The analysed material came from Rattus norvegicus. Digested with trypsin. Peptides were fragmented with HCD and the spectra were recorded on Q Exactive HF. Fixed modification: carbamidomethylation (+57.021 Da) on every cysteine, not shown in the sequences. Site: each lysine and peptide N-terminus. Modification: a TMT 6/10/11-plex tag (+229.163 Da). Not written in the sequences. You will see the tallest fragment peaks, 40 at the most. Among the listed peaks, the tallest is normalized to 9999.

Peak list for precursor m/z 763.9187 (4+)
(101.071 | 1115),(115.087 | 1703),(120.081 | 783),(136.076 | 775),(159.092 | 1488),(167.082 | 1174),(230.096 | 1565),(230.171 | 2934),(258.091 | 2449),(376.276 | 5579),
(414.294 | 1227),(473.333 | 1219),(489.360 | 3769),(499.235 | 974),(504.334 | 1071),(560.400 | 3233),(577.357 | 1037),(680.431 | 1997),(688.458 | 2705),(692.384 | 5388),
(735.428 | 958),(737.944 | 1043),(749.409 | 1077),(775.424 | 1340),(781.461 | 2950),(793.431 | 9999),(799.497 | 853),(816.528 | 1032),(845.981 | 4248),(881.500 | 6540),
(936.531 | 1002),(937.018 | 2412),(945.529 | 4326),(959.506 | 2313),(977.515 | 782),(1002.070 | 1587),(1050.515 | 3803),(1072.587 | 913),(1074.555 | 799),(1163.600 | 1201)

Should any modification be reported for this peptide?
No reportable modification.

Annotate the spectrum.
376.276 [y1 +K]; 489.360 [y2 +L]; 560.400 [y3 +A]; 688.458 [y4 +Q]; 680.431 [y7^2+ +KWQ]; 737.944 [y8^2+ +D]; 781.461 [y9^2+ +S]; 845.981 [y10^2+ +E]; 881.500 [y11^2+ +A]; 945.529 [y12^2+ +Q]; 1002.070 [y13^2+ +I]; 414.294 [b2 +AI]; 577.357 [b3 +Y]; 692.384 [b4 +D]; 793.431 [b5 +T]; 1050.515 [b7 +PC]; 1163.600 [b8 +I]; 936.531 [y12-H2O^2+]; 937.018 [y12-NH3^2+]; 775.424 [b5-H2O]; 230.096 [int PC-CO]; 258.091 [int PC]; 499.235 [int PCIQ]; 101.071 [Imm-Q]; 136.076 [Imm-Y]; 159.092 [Imm-W]; 230.171 [tag ion]

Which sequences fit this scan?
AIYDTPCIQAESDKWQQALK (99%)

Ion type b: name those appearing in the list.
b2, b3, b4, b5, b7 and b8.